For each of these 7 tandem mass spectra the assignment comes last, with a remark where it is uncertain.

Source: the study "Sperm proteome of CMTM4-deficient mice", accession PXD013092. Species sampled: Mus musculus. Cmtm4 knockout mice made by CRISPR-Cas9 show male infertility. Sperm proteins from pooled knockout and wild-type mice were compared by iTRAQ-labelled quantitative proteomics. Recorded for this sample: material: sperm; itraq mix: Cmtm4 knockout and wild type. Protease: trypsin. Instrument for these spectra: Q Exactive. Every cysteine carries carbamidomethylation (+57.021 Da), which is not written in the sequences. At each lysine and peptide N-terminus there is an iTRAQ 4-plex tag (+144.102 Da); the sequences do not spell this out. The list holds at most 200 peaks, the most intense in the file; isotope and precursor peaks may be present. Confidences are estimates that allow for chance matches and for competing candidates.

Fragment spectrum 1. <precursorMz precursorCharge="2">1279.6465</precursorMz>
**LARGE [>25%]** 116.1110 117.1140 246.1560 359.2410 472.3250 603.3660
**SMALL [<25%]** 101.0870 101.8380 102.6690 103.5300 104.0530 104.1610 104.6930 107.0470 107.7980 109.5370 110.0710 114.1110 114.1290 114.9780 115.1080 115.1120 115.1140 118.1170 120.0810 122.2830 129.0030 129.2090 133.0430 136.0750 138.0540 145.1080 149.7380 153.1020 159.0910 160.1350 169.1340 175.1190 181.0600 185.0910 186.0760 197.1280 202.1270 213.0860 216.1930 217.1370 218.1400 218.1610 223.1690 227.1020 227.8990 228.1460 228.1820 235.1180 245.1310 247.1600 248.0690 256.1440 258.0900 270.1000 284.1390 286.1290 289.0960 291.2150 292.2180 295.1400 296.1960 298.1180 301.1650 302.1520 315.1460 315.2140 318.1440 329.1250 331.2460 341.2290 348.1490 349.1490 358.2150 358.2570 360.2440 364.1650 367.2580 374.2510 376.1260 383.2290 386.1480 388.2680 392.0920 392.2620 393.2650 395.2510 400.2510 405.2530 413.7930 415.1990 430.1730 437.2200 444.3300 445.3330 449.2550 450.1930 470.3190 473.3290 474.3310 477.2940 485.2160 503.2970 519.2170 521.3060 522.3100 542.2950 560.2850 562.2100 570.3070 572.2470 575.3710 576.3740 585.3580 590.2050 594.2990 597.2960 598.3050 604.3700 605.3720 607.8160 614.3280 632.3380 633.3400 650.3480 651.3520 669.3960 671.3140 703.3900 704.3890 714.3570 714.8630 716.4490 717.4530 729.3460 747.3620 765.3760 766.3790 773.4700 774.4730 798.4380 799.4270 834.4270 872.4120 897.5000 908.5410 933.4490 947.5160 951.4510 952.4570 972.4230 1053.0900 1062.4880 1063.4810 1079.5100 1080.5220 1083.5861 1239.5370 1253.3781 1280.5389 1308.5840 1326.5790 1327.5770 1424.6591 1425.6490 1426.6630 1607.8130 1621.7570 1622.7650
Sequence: TILMIGYPVVSCQWDEETK at M+1 - very strong, 99%
Fragment matches:
291.22,y1
392.26,y2
521.31,y3
650.35,y4
765.38,y5
951.45,y6
1079.51,y7
1239.54,y8
1326.58,y9
1425.65,y10
1621.76,y12
246.16,b1
359.24,b2
472.33,b3
603.37,b4
716.45,b5
773.47,b6
374.25,y2-H2O
503.30,y3-H2O
632.34,y4-H2O
747.36,y5-H2O
933.45,y6-H2O
1062.49,y7-NH3
341.23,b2-H2O
585.36,b4-H2O
218.16,a1
331.25,a2
444.33,a3
575.37,a4
169.13,internal PV-CO
197.13,internal PV
217.14,internal LM-CO
245.13,internal LM
248.07,internal SC
289.10,internal CQ
296.20,internal PVV
302.15,internal MIG
315.15,internal QW
318.14,internal GYP
358.22,internal ILM
376.13,internal SCQ
383.23,internal PVVS
430.17,internal QWD
562.21,internal SCQW
590.21,internal CQWD
671.31,internal PVVSCQ
104.05,Imm-M
133.04,Imm-C(cam)
136.08,Imm-Y
159.09,Imm-W
145.11,tag ion
114.11,reporter
115.11,reporter
115.11,reporter
115.11,reporter
116.11,reporter
117.11,reporter
118.12,reporter 13C
247.16,b1 13C
292.22,y1 13C
360.24,b2 13C
393.27,y2 13C
445.33,a3 13C
473.33,b3 13C
474.33,b3 13C2
522.31,y3 13C
576.37,a4 13C
604.37,b4 13C
605.37,b4 13C2
633.34,y4-H2O 13C
651.35,y4 13C
717.45,b5 13C
766.38,y5 13C
774.47,b6 13C
952.46,y6 13C
1080.52,y7 13C
1327.58,y9 13C
1426.66,y10 13C
1622.77,y12 13C

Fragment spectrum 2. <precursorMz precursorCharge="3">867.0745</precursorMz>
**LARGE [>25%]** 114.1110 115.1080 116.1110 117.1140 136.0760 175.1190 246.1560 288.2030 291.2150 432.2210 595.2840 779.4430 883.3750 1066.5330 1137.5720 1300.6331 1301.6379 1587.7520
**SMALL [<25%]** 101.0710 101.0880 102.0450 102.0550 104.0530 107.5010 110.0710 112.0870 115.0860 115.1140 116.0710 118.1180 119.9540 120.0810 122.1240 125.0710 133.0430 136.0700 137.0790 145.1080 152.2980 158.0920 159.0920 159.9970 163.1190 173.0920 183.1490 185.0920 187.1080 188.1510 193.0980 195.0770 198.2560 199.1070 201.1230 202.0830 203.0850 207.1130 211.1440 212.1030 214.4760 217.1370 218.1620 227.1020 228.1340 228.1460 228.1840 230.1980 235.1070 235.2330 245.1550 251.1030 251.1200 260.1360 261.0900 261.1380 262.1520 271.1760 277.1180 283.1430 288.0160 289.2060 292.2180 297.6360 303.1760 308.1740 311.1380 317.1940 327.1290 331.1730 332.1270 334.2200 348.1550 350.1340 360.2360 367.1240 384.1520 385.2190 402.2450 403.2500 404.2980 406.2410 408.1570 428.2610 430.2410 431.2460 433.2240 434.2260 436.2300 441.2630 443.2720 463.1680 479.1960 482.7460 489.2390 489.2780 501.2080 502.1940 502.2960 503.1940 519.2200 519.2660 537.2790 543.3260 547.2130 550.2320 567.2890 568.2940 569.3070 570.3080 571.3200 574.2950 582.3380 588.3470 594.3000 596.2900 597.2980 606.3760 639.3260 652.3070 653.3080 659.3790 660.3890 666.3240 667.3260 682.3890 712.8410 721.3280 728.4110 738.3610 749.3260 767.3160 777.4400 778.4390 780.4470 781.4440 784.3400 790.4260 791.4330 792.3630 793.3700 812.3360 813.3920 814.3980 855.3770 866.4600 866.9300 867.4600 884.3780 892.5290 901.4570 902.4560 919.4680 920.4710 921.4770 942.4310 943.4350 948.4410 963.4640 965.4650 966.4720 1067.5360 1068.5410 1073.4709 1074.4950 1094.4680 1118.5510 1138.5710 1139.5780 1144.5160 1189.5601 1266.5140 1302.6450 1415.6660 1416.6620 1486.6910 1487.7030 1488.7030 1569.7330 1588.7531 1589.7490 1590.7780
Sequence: YQTDCAPNN(deam)GYFMIPLYDK - strong, 85%; something unlisted - very weak, 15%
Fragment matches:
291.22,y1
406.24,y2
569.31,y3
682.39,y4
779.44,y5
892.53,y6
308.17,b1
436.23,b2
537.28,b3
652.31,b4
812.34,b5
883.38,b6
1094.47,b8
1266.51,b10
519.27,b3-H2O
784.34,a5
855.38,a6
327.13,internal PNN(deam)
384.15,internal PNN(deam)G
547.21,internal PNN(deam)GY
101.07,Imm-Q
104.05,Imm-M
120.08,Imm-F
133.04,Imm-C(cam)
136.08,Imm-Y
145.11,tag ion
114.11,reporter
115.11,reporter
115.11,reporter
116.11,reporter
117.11,reporter
118.12,reporter 13C
137.08,Imm-Y 13C
292.22,y1 13C
570.31,y3 13C
653.31,b4 13C
780.45,y5 13C
781.44,y5 13C2
884.38,b6 13C

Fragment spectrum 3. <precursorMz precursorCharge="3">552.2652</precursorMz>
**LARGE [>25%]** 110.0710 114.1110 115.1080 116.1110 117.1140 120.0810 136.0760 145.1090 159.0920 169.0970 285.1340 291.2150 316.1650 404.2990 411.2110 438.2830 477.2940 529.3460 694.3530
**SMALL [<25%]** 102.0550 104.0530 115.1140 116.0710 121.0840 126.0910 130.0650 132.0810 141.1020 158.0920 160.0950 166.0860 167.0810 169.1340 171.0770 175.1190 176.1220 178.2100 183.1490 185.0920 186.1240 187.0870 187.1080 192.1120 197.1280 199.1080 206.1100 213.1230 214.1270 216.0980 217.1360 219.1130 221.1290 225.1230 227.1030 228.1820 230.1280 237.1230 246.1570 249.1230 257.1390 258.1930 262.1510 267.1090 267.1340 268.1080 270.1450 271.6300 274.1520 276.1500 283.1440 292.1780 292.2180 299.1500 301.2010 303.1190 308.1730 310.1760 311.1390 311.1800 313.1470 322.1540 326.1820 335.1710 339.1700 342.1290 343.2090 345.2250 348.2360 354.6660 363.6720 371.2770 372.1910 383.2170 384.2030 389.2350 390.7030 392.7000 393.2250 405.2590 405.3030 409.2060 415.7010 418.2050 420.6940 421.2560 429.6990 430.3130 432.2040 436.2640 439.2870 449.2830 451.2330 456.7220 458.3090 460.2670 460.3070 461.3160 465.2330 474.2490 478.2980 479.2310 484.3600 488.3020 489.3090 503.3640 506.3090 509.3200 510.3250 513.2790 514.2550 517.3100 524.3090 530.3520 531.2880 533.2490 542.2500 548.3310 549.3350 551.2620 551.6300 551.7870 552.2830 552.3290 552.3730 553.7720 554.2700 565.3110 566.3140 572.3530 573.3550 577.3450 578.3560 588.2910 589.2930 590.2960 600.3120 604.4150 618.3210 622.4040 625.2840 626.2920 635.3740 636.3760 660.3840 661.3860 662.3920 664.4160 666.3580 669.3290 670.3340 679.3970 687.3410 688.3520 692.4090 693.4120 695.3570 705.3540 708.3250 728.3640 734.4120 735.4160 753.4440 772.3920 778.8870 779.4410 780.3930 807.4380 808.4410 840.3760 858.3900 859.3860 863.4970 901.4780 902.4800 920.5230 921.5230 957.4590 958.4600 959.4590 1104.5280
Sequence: EHMTTNVFHFTF - very strong, 99%
Fragment matches:
166.09,y1
267.13,y2
274.15,b1
411.21,b2
206.11,b2^2
542.25,b3
271.63,b3^2
322.15,b4^2
858.39,b6
429.70,b6^2
957.46,b7
479.23,b7^2
1104.53,b8
249.12,y2-H2O
533.25,y4-H2O
625.28,b4-H2O
313.15,b4-H2O^2
363.67,b5-H2O^2
840.38,b6-H2O
420.69,b6-H2O^2
246.16,a1
383.22,a2
514.26,a3
384.20,internal VFH
432.20,internal FHF
102.06,Imm-E
104.05,Imm-M
110.07,Imm-H
120.08,Imm-F
145.11,tag ion
114.11,reporter
115.11,reporter
115.11,reporter
116.11,reporter
117.11,reporter
121.08,Imm-F 13C
626.29,b4-H2O 13C
859.39,b6 13C
958.46,b7 13C
959.46,b7 13C2

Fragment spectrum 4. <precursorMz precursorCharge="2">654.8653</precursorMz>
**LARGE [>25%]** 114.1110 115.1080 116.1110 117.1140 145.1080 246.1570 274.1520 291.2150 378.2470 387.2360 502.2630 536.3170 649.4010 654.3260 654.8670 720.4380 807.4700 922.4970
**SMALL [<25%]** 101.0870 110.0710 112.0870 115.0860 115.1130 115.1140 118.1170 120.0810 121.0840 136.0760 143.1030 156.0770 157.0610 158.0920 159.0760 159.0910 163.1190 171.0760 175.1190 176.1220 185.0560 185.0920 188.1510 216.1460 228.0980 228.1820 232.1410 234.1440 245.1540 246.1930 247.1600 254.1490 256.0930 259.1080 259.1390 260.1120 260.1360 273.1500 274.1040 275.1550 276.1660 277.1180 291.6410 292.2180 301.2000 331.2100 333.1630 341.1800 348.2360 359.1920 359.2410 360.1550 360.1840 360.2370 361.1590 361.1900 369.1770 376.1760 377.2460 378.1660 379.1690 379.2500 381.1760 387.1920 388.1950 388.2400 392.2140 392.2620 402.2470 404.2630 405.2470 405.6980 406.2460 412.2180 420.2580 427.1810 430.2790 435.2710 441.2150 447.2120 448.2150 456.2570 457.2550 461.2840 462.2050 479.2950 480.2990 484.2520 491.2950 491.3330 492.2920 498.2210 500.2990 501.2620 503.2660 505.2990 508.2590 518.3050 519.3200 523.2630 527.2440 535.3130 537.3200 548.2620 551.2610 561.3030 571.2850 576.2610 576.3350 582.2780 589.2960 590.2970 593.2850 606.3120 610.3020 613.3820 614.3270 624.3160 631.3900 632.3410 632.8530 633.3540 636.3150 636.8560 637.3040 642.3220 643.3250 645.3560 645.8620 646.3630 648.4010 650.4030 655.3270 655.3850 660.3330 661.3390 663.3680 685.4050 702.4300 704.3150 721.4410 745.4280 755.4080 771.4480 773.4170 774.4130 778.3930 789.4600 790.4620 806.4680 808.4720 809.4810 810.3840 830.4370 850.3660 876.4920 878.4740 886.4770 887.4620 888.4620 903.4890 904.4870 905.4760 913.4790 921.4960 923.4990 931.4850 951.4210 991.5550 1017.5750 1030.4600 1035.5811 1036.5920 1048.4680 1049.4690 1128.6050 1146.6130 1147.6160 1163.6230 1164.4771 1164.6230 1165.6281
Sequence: ELN(deam)SAIGTSK - very strong, 99%
Fragment matches:
291.22,y1
378.25,y2
479.30,y3
536.32,y4
649.40,y5
720.44,y6
807.47,y7
922.50,y8
1035.58,y9
274.15,b1
387.24,b2
502.26,b3
589.30,b4
660.33,b5
773.42,b6
830.44,b7
931.49,b8
360.24,y2-H2O
461.28,y3-H2O
518.31,y4-H2O
631.39,y5-H2O
702.43,y6-H2O
789.46,y7-H2O
904.49,y8-H2O
905.48,y8-NH3
1017.58,y9-H2O
484.25,b3-H2O
571.29,b4-H2O
642.32,b5-H2O
755.41,b6-H2O
913.48,b8-H2O
246.16,a1
359.24,a2
561.30,a4
632.34,a5
903.49,a8
645.86,p-H2O^2
654.87,p^2
159.08,internal SA
256.09,internal N(deam)SA-H2O
274.10,internal N(deam)SA
359.19,internal IGTS
145.11,tag ion
114.11,reporter
115.11,reporter
115.11,reporter
115.11,reporter
116.11,reporter
117.11,reporter
118.12,reporter 13C
247.16,a1 13C
275.16,b1 13C
292.22,y1 13C
379.25,y2 13C
388.24,b2 13C
480.30,y3 13C
503.27,b3 13C
537.32,y4 13C
590.30,b4 13C
643.33,b5-H2O 13C
646.36,p-H2O^2 13C
650.40,y5 13C
661.34,b5 13C
721.44,y6 13C
790.46,y7-H2O 13C
808.47,y7 13C
809.48,y7 13C2
923.50,y8 13C
1036.59,y9 13C

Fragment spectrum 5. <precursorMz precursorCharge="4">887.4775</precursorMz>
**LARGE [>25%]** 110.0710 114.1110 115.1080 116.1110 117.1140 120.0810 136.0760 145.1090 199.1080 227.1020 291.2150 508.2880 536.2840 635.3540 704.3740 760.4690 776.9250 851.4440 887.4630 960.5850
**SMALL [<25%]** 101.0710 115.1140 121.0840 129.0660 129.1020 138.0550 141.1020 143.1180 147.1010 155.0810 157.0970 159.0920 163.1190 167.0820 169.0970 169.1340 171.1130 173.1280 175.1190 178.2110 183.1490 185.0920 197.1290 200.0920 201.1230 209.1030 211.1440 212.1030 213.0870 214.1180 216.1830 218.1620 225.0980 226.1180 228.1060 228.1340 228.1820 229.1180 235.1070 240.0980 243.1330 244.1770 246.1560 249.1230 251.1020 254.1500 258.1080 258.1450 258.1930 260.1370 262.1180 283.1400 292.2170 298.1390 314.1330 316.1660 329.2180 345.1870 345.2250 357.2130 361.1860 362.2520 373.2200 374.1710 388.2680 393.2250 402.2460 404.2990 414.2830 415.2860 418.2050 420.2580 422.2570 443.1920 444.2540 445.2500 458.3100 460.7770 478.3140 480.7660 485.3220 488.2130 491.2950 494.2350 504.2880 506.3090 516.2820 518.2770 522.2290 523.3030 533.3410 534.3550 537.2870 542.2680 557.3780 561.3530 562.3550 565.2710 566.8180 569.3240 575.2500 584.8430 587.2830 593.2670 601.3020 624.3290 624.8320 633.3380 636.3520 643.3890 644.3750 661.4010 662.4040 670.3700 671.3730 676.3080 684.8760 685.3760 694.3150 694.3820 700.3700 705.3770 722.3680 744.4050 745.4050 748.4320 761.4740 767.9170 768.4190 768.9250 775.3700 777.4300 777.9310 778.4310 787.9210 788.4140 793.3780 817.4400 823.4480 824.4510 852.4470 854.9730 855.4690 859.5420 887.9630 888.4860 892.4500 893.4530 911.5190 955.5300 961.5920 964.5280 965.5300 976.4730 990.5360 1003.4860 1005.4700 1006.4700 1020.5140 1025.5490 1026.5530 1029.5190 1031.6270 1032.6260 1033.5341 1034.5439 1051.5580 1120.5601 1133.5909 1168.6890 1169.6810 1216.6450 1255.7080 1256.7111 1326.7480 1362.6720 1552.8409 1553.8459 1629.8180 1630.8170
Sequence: VEYPAFLSPEFNVSIGVPEASHATVVQLEK at M+1 - strong, 95%
Fragment matches:
291.22,y1
420.26,y2
533.34,y3
661.40,y4
760.47,y5
859.54,y6
960.59,y7
1031.63,y8
1168.69,y9
584.84,y9^2
1255.71,y10
1326.75,y11
1552.84,y13
776.93,y13^2
854.97,y15^2
911.52,y16^2
244.18,b1
373.22,b2
536.28,b3
633.34,b4
704.37,b5
851.44,b6
964.53,b7
1051.56,b8
402.25,y2-H2O
643.39,y4-H2O
644.38,y4-NH3
767.92,y13-H2O^2
216.18,a1
345.23,a2
508.29,a3
823.45,a6
129.10,internal GV-CO
141.10,internal PA-CO
143.12,internal IG-CO
157.10,internal GV
167.08,internal SP-H2O
169.10,internal PA
169.13,internal VP-CO
171.11,internal IG
173.13,internal LS-CO
185.09,internal SP
197.13,internal VP
199.11,internal PE-CO
201.12,internal LS
209.10,internal HA
214.12,internal NV
225.10,internal SH
227.10,internal PE
228.13,internal VQ
243.13,internal LE
254.15,internal GVP
258.15,internal SIG
262.12,internal FN
298.14,internal PEA
314.13,internal SPE
316.17,internal PAF
357.21,internal VSIG
361.19,internal FNV
374.17,internal PEF
488.21,internal PEFN
516.28,internal PAFLS
522.23,internal PEASH
587.28,internal PEFNV
593.27,internal PEASHA
101.07,Imm-Q
110.07,Imm-H
120.08,Imm-F
136.08,Imm-Y
145.11,tag ion
114.11,reporter
115.11,reporter
115.11,reporter
116.11,reporter
117.11,reporter
121.08,Imm-F 13C
228.11,internal PE 13C
292.22,y1 13C
537.29,b3 13C
662.40,y4 13C
705.38,b5 13C
761.47,y5 13C
768.42,y13-H2O^2 13C
768.93,y13-H2O^2 13C2
777.43,y13^2 13C
777.93,y13^2 13C2
778.43,y13^2 13C3
824.45,a6 13C
852.45,b6 13C
855.47,y15^2 13C
961.59,y7 13C
965.53,b7 13C
1032.63,y8 13C
1256.71,y10 13C
1553.85,y13 13C

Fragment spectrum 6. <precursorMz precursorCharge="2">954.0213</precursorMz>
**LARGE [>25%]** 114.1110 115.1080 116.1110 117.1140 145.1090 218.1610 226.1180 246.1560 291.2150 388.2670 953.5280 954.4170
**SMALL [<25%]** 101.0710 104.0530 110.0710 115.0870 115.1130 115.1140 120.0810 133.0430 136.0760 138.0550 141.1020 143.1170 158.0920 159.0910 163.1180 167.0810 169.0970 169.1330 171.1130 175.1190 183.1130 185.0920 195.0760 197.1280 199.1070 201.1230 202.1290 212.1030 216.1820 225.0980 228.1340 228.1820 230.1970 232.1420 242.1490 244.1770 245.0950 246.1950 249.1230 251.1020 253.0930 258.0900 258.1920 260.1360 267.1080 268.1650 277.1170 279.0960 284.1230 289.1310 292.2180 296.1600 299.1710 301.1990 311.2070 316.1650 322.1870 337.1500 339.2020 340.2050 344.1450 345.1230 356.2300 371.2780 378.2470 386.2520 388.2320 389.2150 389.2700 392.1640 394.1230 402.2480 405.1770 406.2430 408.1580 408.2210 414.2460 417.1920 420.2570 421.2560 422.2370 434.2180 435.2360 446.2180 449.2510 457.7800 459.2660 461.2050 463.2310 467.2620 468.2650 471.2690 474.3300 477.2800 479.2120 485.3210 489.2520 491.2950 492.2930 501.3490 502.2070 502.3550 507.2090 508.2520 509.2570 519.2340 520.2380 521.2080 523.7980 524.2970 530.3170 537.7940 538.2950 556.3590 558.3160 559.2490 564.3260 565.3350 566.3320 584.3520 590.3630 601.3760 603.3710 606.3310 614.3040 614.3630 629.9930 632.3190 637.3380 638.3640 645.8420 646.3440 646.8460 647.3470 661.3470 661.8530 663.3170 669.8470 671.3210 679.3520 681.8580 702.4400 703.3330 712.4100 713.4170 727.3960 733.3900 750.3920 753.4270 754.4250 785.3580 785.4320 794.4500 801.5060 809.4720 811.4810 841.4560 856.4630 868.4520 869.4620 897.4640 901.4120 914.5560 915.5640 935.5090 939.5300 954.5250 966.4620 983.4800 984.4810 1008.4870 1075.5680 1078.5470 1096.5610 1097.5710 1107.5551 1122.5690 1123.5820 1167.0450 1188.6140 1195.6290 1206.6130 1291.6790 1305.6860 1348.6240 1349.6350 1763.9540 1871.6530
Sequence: TPAGLQVLN(deam)DYLADK - very strong, 99%
Fragment matches:
291.22,y1
406.24,y2
477.28,y3
590.36,y4
753.43,y5
868.45,y6
983.48,y7
1096.56,y8
1195.63,y9
246.16,b1
414.25,b3
471.27,b4
584.35,b5
712.41,b6
811.48,b7
388.23,y2-H2O
389.22,y2-NH3
459.27,y3-H2O
966.46,y7-NH3
1078.55,y8-H2O
1305.69,y10-H2O
794.45,b7-NH3
218.16,a1
386.25,a3
556.36,a5
226.12,internal PAG
242.15,internal AGL
299.17,internal GLQ
339.20,internal PAGL
344.15,internal LN(deam)D
394.12,internal N(deam)DY
467.26,internal PAGLQ
507.21,internal LN(deam)DY
566.33,internal PAGLQV
101.07,Imm-Q
136.08,Imm-Y
145.11,tag ion
114.11,reporter
115.11,reporter
115.11,reporter
115.11,reporter
116.11,reporter
117.11,reporter
292.22,y1 13C
340.21,internal PAGL 13C
468.27,internal PAGLQ 13C
713.42,b6 13C
754.43,y5 13C
869.46,y6 13C
984.48,y7 13C
1097.57,y8 13C

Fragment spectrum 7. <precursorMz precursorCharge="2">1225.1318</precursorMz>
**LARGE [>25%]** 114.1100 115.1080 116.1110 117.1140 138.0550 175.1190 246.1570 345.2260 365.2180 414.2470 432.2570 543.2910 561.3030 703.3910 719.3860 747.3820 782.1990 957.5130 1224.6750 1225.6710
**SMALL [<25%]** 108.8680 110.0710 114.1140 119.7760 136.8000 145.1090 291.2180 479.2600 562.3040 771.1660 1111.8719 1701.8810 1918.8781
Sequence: TVSEWISQMATLPQASNLATR at M+1 - moderate, 75%; TVSEWISQ(deam)MATLPQASNLATR - very weak, 15%
The extra dalton could be deamidation or an isotope peak.
Fragment matches (first sequence):
175.12,y1
957.51,y9
1701.88,y16
246.16,b1
345.23,b2
432.26,b3
561.30,b4
747.38,b5
414.25,b3-H2O
543.29,b4-H2O
719.39,a5
145.11,tag ion
114.11,reporter
114.11,reporter
115.11,reporter
116.11,reporter
117.11,reporter
562.30,b4 13C